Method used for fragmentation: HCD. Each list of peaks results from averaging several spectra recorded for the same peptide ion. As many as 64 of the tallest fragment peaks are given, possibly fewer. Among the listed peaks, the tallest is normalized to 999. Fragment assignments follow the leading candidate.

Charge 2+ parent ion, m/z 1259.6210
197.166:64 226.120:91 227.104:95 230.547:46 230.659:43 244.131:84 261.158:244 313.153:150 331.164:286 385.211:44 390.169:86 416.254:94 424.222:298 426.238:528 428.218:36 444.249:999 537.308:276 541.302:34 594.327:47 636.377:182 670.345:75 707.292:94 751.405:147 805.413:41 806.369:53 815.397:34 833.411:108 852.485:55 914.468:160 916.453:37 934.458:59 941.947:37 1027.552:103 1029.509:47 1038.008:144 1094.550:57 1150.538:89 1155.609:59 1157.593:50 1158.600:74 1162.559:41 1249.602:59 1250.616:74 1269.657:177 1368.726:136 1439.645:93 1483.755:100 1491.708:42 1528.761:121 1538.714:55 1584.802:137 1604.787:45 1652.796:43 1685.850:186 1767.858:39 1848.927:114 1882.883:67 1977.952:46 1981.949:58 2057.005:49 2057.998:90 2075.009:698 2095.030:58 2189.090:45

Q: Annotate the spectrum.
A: 444.249 is b_4+; 2075.009 is y_17+; 426.238 is b_4-H2O+; 424.222 is y_3+; 331.164 is b_3+; 537.308 is y_4+; 261.158 is y_2+; 1685.850 is y_14+; 636.377 is y_5+; 1269.657 is y_10+; 914.468 is y_7+; 313.153 is b_3-H2O+; 751.405 is y_6+; 1038.008 is y_17++; 1584.802 is y_13+; 1368.726 is y_11+; 1848.927 is y_15+; 833.411 is b_7+; 1027.552 is y_8+; 1483.755 is y_12+; 227.104 is internal PE; 416.254 is a_4+; 707.292 is internal PEYTTD; 2057.998 is y_17-NH3+; 1150.538 is b_10+; 390.169 is internal PEY; 244.131 is y_2-NH3+; 670.345 is b_6+; 1158.600 is y_19++; 1250.616 is precursor-H2O++; 1882.883 is b_16+; 934.458 is b_8+; 1249.602 is b_11+; 1155.609 is y_9+; 1981.949 is b_17+; 2095.030 is b_18+; 1094.550 is y_18++; 2057.005 is y_17-H2O+; 1977.952 is y_16+; 1604.787 is b_14+; 1491.708 is b_13+; 805.413 is a_7+; 1767.858 is b_15+; 941.947 is b_16++; 916.453 is b_8-H2O+; 541.302 is b_5+; 815.397 is b_7-H2O+

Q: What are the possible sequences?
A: SDKLPEYTTDVNQLYDVLYNK (confident)

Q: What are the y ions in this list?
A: y2, y3, y4, y5, y6, y7, y8, y9, y10, y11, y12, y13, y14, y15, y16, y17, y18 and y19.

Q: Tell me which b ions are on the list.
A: b3, b4, b5, b6, b7, b8, b10, b11, b13, b14, b15, b16, b17 and b18.

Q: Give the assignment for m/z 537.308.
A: Peak at m/z 537.308, assigned y_4+: the last 4 residues (LYNK), charge 1+.

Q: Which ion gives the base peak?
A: At m/z 444.249 the ion is b_4+, which denotes the first 4 residues (SDKL), charge 1+.